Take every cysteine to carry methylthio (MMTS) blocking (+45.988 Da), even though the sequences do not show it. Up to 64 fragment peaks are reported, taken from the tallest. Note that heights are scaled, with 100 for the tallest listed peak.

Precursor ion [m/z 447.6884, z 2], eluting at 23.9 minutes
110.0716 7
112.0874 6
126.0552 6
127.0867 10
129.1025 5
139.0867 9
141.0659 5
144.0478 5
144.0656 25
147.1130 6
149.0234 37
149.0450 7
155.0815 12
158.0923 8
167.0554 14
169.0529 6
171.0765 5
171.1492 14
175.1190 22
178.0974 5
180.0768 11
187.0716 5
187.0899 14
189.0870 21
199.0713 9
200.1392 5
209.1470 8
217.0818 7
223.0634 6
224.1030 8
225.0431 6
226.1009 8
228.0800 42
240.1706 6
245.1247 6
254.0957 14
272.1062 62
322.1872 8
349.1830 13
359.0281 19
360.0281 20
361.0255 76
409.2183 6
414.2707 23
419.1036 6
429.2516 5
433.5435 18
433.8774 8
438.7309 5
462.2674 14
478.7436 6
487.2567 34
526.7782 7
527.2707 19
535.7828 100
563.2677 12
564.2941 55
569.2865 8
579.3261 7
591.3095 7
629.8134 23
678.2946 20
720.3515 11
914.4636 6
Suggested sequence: DTDCPGIK (prob. 0.90)
Mods: only the fixed ones | Molecular formula: C35H59N9O14S2 | Theoretical neutral mass: 893.3623 Da | Mass error: -0.0 ppm | Bonds covered: 4 of 7 | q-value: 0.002 | Protein match: Elafin (PI3, P19957) | Species: Homo sapiens | Measured neutral mass: 893.362 Da | Order taken from the database: D1-T2, P5-I7
Matched peaks:
147.1130 → y(1)
414.2707 → y(4)
563.2677 → y(5)
678.2946 → y(6)
217.0818 → b(2)
129.1025 → y(1)-18
199.0713 → b(2)-18
189.0870 → a(2)

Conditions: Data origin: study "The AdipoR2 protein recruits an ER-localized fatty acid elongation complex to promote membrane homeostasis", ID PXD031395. Species listed for the study: Caenorhabditis elegans and Homo sapiens. Experimental condition: strain: HEK293; material: cells; genotype: HA::AdipoR2 stable expression; extract: anti-HA immunoprecipitate; method: Q Exactive HF, HCD. The protein sample was treated with trypsin for digestion. Ions fragmented via HCD.